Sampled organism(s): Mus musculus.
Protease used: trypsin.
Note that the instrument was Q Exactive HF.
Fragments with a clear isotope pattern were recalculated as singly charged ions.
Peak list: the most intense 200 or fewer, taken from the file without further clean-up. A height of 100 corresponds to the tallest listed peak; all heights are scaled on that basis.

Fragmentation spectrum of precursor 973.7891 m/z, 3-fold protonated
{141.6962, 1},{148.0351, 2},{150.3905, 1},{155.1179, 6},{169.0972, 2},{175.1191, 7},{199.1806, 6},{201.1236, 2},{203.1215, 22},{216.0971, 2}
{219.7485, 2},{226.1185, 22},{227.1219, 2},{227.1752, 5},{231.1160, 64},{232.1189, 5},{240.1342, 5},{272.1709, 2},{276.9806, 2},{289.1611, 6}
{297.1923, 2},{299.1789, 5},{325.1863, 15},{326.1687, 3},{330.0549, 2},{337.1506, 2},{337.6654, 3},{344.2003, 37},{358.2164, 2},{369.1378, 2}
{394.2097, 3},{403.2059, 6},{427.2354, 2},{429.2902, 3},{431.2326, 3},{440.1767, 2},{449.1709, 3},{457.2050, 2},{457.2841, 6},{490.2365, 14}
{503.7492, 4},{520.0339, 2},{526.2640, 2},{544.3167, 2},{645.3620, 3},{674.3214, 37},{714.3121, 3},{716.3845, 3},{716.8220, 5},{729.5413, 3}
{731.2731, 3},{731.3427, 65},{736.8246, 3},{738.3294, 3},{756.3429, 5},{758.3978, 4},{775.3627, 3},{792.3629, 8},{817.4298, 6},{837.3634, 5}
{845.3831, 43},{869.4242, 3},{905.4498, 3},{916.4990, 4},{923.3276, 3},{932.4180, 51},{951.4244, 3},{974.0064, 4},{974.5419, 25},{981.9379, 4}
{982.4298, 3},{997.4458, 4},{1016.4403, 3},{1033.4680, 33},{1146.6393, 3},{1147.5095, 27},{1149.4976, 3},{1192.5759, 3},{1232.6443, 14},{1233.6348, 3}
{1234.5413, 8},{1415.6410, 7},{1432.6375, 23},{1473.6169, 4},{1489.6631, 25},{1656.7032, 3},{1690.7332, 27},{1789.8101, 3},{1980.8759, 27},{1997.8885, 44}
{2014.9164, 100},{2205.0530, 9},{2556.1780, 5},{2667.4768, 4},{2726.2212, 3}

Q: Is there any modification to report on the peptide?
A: No, nothing to report.

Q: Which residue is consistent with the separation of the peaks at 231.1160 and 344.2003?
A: They sit 113.0843 apart, and that matches leucine or isoleucine (L/I) (residue mass 113.0841).

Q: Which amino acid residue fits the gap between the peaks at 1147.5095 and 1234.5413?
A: Taking the difference yields 87.0318, in agreement with serine (S), residue mass 87.0320.

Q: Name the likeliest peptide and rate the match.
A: {"VMIISTMEPQVSNGPTSNTSNGPSSNNR": "99%"}

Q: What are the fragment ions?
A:
  175.1191 y1
  289.1611 y2
  403.2059 y3
  490.2365 y4
  674.3214 y6
  337.6654 y6(2+)
  731.3427 y7
  845.3831 y8
  932.4180 y9
  1033.4680 y10
  1147.5095 y11
  1234.5413 y12
  1432.6375 y14
  716.8220 y14(2+)
  1489.6631 y15
  1690.7332 y17
  1789.8101 y18
  2014.9164 y20
  231.1160 b2
  344.2003 b3
  457.2841 b4
  544.3167 b5
  645.3620 b6
  905.4498 b8
  714.3121 y7-NH3
  1016.4403 y10-NH3
  736.8246 y15-NH3(2+)
  837.3634 y17-NH3(2+)
  1997.8885 y20-NH3
  758.3978 b7-H2O
  203.1215 a2
  429.2902 a4
  199.1806 int. II-CO
  201.1236 int. IS
  216.0971 int. NT
  226.1185 int. PQ
  227.1752 int. II
  325.1863 int. PQV
  358.2164 int. MII
  449.1709 int. STME
  526.2640 int. PQVSN
  227.1219 int. PQ iso1
  232.1189 b2 iso1

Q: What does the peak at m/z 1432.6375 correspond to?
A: The signal at m/z 1432.6375 corresponds to y14, namely the last 14 residues (PTSNTSNGPSSNNR), charge 1+.

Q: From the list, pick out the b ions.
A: b2, b3, b4, b5, b6 and b8.